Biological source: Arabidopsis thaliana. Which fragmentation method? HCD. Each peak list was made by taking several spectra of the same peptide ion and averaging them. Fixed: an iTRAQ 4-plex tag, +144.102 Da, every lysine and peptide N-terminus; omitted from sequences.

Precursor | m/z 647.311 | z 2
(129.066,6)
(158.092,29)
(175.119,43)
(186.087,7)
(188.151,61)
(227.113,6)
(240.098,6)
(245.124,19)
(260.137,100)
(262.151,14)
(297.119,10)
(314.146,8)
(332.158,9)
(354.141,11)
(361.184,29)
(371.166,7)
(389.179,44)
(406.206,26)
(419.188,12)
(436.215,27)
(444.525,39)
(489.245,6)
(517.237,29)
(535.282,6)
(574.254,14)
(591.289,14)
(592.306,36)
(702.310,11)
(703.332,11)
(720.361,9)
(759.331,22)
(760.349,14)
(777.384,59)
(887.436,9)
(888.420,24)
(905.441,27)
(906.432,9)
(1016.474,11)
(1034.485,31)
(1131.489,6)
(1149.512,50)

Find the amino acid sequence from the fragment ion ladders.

Precursor (2+) at m/z 647.311: neutral mass 1292.607 Da.

In the y series, reading runs from the C-terminus and begins at water plus a proton (19.018):
y1 175.119: +156.101 = R
y2 262.151: +87.032 = S
y4 436.215: +174.064 = possibly A + C, or S + S (order not shown)
y5 535.282: +99.067 = V
y6 592.306: +57.024 = G
y7 720.361: +128.055 = Q
y8 777.384: +57.023 = G
y9 905.441: +128.057 = Q
y10 1034.485: +129.044 = E
Delta mass, final y ion to intact peptide (MH+): 259.13 = D with the terminal +144.10

b ions in order from the N-terminus, measured from a proton (1.007):
b1 260.137: +259.130 = D with the terminal +144.10
b2 389.179: +129.042 = E
b3 517.237: +128.058 = Q
b4 574.254: +57.017 = G
b5 702.310: +128.056 = Q
b6 759.331: +57.021 = G

Partial sequence: DEQGQGV[174.064 Da]SR.

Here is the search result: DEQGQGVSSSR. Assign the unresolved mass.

174.064 Da is SS, whose residues add up to 174.064.
Calculated mass 1292.608 Da; observed 1292.607 Da.

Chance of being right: 99%
Fragment annotation:
* 158.092 = y1-NH3
* 175.119 = y1
* 186.087 = int(QG)
* 245.124 = y2-NH3
* 260.137 = b1
* 262.151 = y2
* 314.146 = int(QGQ)
* 332.158 = y3-NH3
* 361.184 = a2
* 371.166 = b2-H2O
* 389.179 = b2
* 419.188 = y4-NH3
* 436.215 = y4
* 489.245 = a3
* 517.237 = b3
* 535.282 = y5
* 574.254 = b4
* 592.306 = y6
* 702.310 = b5
* 703.332 = y7-NH3
* 720.361 = y7
* 759.331 = b6
* 760.349 = y8-NH3
* 777.384 = y8
* 887.436 = y9-H2O
* 888.420 = y9-NH3
* 905.441 = y9
* 906.432 = y9 isotope
* 1016.474 = y10-H2O
* 1034.485 = y10